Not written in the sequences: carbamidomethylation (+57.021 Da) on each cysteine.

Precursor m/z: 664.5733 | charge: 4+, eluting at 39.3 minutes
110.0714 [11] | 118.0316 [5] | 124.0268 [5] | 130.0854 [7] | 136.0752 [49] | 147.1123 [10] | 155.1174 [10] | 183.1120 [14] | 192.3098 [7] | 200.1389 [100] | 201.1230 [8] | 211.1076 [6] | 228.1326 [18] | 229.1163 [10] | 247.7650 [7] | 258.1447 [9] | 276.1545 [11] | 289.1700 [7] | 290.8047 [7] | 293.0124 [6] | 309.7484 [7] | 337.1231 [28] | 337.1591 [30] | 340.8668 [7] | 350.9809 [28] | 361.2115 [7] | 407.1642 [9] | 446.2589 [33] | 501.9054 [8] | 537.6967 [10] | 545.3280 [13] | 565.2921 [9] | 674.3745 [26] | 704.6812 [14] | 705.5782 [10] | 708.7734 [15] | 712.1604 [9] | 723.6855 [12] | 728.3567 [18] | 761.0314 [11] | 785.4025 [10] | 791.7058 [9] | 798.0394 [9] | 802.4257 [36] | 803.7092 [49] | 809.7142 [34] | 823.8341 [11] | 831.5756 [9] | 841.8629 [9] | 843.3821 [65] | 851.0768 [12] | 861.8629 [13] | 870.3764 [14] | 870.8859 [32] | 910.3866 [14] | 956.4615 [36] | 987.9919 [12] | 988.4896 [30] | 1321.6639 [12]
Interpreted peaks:
- y1, 147.1123
- y2, 276.1545
- y4, 446.2589
- y5, 545.3280
- y6, 674.3745
- y7, 802.4257
- y11, 1321.6639
- y18^2, 987.9919
- y19^3, 704.6812
- y20^3, 723.6855
- y22^3, 809.7142
- b2, 228.1326
- b16^2, 870.3764
- y1-NH3, 130.0854
- y2-H2O, 258.1447
- y7-NH3, 785.4025
- b2-NH3, 211.1076
- b16-NH3^2, 861.8629
- a2, 200.1389
- int. TV-H2O, 183.1120
- int. TV, 201.1230
- int. EV, 229.1163
- imm H, 110.0714
- imm Y, 136.0752
- b16^2+i, 870.8859
- y18^2+i, 988.4896
Peptide call: NLEEGHSSTVAAHYNELQEVGLEK with an M+1 precursor
ID confidence: 0.90
Mods: none
Bond coverage: 12 of 23
Source protein: mRNA cap guanine-N(7) methyltransferase (RNMT, O43148)
Observed mass: 2654.264 Da (M+1 peak)
Residues the ladder does not order: N1-L2, S7-H13, Y14-E16, G21-L22

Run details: Species: Homo sapiens. Proteolytic enzyme: trypsin. Precursor fragmentation: HCD.